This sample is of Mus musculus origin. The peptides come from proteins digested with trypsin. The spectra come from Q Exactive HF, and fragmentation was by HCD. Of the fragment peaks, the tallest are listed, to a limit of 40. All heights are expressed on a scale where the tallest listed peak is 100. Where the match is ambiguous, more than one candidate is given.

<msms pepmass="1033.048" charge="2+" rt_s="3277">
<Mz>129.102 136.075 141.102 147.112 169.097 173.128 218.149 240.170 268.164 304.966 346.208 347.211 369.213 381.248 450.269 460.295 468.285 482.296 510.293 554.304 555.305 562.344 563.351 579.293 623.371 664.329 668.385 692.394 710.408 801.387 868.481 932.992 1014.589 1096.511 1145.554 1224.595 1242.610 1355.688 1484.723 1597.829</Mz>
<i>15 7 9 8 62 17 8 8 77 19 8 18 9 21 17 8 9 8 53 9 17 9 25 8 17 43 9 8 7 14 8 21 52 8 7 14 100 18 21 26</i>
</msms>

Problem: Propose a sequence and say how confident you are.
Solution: SIPAVLEIPSKEHPYDAAK (99%)

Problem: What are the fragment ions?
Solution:
- y1, 147.112
- y2, 218.149
- y6, 664.329
- y7, 801.387
- y10, 1145.554
- y11, 1242.610
- y12, 1355.688
- y13, 1484.723
- y14, 1597.829
- y17++, 932.992
- b4, 369.213
- b5, 468.285
- b7, 710.408
- y1-H2O, 129.102
- y11-H2O, 1224.595
- b5-H2O, 450.269
- b6-H2O, 563.351
- b7-H2O, 692.394
- a2, 173.128
- PA-CO internal, 141.102
- PA internal, 169.097
- PAV internal, 268.164
- IPAV internal, 381.248
- PAVLE internal, 510.293
- PAVLEI internal, 623.371
- Imm-Y, 136.075

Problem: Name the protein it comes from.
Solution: V-type proton ATPase subunit F (Atp6v1f, Q9D1K2), residues 84 to 102.

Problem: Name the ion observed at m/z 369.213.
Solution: Peak m/z 369.213 -> b4: the first 4 residues (SIPA), charge 1+.